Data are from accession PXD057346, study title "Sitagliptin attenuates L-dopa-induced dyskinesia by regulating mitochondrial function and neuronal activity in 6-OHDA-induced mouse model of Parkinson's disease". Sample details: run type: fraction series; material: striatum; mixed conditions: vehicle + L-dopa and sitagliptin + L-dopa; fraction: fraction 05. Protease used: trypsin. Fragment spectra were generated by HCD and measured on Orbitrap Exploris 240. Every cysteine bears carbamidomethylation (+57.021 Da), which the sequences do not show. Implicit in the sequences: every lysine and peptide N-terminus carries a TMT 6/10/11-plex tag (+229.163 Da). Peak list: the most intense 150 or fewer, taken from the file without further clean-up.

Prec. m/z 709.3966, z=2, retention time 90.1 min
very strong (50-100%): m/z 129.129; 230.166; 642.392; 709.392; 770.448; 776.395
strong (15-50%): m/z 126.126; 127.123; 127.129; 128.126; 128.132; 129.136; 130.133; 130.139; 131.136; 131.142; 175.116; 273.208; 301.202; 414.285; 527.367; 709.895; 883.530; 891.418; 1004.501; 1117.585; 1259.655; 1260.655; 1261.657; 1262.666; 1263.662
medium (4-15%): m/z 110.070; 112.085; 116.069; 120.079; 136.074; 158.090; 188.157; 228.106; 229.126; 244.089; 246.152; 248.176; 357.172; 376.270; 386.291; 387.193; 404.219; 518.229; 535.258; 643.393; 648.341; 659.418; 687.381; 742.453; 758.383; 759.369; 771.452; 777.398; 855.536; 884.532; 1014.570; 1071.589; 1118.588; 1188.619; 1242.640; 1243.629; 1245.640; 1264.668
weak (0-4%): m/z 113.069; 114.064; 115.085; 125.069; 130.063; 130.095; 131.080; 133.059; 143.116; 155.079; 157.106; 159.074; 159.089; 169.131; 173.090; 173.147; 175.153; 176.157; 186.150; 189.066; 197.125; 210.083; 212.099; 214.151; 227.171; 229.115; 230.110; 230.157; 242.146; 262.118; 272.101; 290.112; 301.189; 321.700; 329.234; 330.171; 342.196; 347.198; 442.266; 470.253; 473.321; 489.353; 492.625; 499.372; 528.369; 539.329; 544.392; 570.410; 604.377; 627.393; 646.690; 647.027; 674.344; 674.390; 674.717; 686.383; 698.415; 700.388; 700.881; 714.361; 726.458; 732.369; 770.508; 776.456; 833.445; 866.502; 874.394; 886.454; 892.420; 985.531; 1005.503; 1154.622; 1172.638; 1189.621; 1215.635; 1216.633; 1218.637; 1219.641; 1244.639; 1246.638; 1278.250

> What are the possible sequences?
ALLDQLMGTAR (firm, 99%)

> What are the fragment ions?
mz,ion
112.085,immonium R-NH3
126.126,tag reporter
127.123,tag reporter
127.129,tag reporter
128.126,tag reporter
128.132,tag reporter
129.129,tag reporter
129.136,tag reporter
130.133,tag reporter
130.139,tag reporter
131.080,internal-GT-CO
131.136,tag reporter
131.142,tag reporter
155.079,internal-TA-H2O
157.106,y1-H2O
158.090,y1-NH3
159.074,internal-GT
173.090,internal-TA
175.116,y1
189.066,internal-MG
212.099,internal-GTA-H2O
214.151,internal-QL-CO
227.171,internal-LL
229.115,internal-LD
229.126,y2-NH3
230.110,internal-GTA
230.166,cleaved tag
242.146,internal-QL
244.089,internal-DQ
246.152,y2
272.101,internal-MGT-H2O
273.208,a1
290.112,internal-MGT
301.202,b1
330.171,y3-NH3
342.196,internal-LLD
347.198,y3
357.172,internal-LDQ
386.291,a2
387.193,y4-NH3
404.219,y4
414.285,b2
470.253,internal-LLDQ
499.372,a3
518.229,y5-NH3
527.367,b3
528.369,b3 iso1
535.258,y5
642.392,b4
643.393,b4 iso1
648.341,y6
700.388,parent-H2O^2+
700.881,parent-NH3^2+
709.392,parent^2+
709.895,parent^2+ iso1
742.453,a5
758.383,y7-H2O
759.369,y7-NH3
770.448,b5
771.452,b5 iso1
776.395,y7
777.398,y7 iso1
855.536,a6
866.502,b6-NH3
874.394,y8-NH3
883.530,b6
884.532,b6 iso1
891.418,y8
892.420,y8 iso1
1004.501,y9
1005.503,y9 iso1
1014.570,b7
1071.589,b8
1117.585,y10
1118.588,y10 iso1
1154.622,b9-H2O
1172.638,b9

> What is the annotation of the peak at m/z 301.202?
m/z 301.202 is assigned as b1, that is, the first residue (A), charge 1+.

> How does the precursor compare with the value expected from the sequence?
A theoretical m/z of 709.4054 puts the error at -12.4 ppm.

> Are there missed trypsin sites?
Missed sites: 0.